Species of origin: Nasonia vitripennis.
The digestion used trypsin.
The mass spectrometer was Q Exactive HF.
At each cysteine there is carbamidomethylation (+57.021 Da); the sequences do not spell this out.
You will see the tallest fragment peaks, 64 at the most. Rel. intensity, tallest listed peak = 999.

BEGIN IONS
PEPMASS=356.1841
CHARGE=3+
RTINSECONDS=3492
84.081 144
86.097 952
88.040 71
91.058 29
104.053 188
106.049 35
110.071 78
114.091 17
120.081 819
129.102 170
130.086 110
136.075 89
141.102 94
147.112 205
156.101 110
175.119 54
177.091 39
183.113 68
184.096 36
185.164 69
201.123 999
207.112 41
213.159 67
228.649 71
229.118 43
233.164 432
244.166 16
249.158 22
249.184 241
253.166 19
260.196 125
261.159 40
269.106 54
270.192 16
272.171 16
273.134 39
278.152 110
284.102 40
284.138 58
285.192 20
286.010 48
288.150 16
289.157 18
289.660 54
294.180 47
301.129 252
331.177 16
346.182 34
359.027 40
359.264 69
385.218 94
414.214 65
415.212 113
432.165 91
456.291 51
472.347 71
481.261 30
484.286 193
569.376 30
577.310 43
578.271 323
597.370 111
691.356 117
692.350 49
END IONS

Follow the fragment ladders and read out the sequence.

The 3+ precursor at m/z 356.1841 corresponds to a neutral mass of 1065.530 Da.

y series, read from the C-terminus, beginning at water plus a proton (19.018):
y1 147.112: +128.094 = K
y2 278.152: +131.040 = M
y3 415.212: +137.060 = H
y4 578.271: +163.059 = Y
y5 691.356: +113.085 = L/I
Gap between the last y ion and the whole peptide (MH+): 375.18 = a gap (residues unknown)

That gives <375.18>LYHMK; these steps do not settle the rest. Leu and Ile weigh the same, so both are written L.

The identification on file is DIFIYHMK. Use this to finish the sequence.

375.18 Da is DIF, whose residues add up to 375.179.
The peptide's calculated mass is 1065.532 Da.

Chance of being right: 99%
Peak assignments: imm(K-NH3) at 84.081; imm(L/I) at 86.097; a(1) at 88.040; imm(M) at 104.053; imm(H) at 110.071; imm(F) at 120.081; y(1)-H2O at 129.102; y(1)-NH3 at 130.086; imm(Y) at 136.075; y(1) at 147.112; a(2) at 201.123; b(2) at 229.118; IF-CO internal at 233.164; IF internal at 261.159; HM internal at 269.106; YH-CO internal at 273.134; y(2) at 278.152; YH internal at 301.129; y(5)^2 at 346.182; IYH internal at 414.214; y(3) at 415.212; y(4) at 578.271; y(5) at 691.356
Probable co-eluting peptide: LRDVLLVLK/3 at m/z 356.91, with y(2) at 260.196; b(2) at 270.192; y(3) at 359.264; b(3) at 385.218; y(4) at 472.347; b(4) at 484.286; b(5) at 597.370